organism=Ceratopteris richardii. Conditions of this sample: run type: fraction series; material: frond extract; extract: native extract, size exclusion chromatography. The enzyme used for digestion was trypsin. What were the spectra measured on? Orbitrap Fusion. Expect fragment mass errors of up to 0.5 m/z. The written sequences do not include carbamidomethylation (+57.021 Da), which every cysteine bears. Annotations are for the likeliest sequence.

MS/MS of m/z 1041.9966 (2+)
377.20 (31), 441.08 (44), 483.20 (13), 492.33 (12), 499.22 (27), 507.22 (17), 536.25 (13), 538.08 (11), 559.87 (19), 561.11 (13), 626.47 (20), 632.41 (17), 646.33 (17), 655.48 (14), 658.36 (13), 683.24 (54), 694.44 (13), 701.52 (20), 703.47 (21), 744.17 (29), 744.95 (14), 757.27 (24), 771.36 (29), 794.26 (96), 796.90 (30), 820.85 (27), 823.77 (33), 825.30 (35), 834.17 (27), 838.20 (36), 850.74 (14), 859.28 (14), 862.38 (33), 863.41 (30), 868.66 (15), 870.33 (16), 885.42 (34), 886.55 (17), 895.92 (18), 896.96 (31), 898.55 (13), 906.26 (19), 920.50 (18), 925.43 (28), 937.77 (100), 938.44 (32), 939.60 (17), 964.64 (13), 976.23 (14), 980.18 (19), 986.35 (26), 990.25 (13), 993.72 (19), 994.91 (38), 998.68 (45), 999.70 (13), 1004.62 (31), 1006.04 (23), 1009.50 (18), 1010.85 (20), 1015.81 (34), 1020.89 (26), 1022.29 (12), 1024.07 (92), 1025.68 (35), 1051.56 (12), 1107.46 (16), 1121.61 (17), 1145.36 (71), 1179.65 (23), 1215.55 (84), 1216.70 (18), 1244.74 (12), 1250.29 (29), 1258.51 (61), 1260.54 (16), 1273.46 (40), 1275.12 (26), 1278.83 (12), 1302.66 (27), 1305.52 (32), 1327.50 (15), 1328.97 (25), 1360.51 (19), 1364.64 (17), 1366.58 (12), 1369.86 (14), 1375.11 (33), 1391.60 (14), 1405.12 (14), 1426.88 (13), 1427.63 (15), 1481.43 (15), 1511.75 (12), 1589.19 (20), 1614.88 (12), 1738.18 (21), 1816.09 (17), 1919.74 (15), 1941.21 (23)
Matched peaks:
825.30	y7
938.44	y8
1051.56	y9
1179.65	y10
885.42	y15(2+)
757.27	b7
1145.36	b10
1258.51	b11
920.50	y8-H2O
1919.74	b17-NH3
939.60	y8+i
Proposed sequence: AQDEEALM[+15.9949]QIITYDAVEK
Probability: 0.90
Chemical formula: C89H143N21O34S
Calculated mass: 2081.9827 Da
Mass error: -1.9 ppm
Intensity explained: 14%
Backbone bonds with an ion: 6 of 17
Protein: chorismate mutase (KP509_21G045300, A0A8T2SBE9)